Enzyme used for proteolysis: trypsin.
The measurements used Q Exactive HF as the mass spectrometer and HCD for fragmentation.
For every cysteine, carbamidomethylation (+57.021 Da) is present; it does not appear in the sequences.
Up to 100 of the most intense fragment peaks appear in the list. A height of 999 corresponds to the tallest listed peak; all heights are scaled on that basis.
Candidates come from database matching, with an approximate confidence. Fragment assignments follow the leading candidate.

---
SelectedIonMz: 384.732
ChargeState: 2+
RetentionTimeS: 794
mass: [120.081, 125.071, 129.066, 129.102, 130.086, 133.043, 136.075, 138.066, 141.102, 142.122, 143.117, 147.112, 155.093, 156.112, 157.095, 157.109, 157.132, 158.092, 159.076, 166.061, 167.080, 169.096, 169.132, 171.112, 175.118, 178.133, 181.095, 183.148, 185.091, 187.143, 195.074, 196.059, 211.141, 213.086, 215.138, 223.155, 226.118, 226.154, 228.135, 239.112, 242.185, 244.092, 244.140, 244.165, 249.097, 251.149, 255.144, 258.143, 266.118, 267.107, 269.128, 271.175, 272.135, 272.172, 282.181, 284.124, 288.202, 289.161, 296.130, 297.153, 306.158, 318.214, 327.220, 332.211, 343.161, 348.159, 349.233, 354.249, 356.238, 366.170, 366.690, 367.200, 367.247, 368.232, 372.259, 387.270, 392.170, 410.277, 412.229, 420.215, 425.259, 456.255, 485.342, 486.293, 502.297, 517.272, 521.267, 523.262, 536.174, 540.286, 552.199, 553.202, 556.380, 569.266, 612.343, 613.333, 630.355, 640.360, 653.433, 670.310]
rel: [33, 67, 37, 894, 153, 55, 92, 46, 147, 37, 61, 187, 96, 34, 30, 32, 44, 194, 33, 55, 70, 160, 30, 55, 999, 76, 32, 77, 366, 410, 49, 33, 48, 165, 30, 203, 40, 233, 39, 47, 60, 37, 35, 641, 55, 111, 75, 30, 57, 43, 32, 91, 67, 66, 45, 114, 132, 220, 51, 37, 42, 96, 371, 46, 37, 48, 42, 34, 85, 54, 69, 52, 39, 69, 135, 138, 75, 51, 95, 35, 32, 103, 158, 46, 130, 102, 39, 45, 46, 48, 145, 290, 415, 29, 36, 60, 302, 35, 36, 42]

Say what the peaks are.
{"147.112": "y1 +K", "244.165": "y2 +P", "372.259": "y3 +K", "485.342": "y4 +L", "556.380": "y5 +A", "653.433": "y6 +P", "327.220": "y6++", "213.086": "b2 +DP", "284.124": "b3 +A", "129.102": "y1-H2O", "130.086": "y1-NH3", "226.154": "y2-H2O", "354.249": "y3-H2O", "195.074": "b2-H2O", "185.091": "a2", "282.181": "internal PAL", "410.277": "internal PALK"}

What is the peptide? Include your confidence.
DPALKPK [0.99]

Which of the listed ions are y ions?
y1, y2, y3, y4, y5 and y6.

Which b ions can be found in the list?
b2 and b3.

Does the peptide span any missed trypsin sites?
No missed cleavages.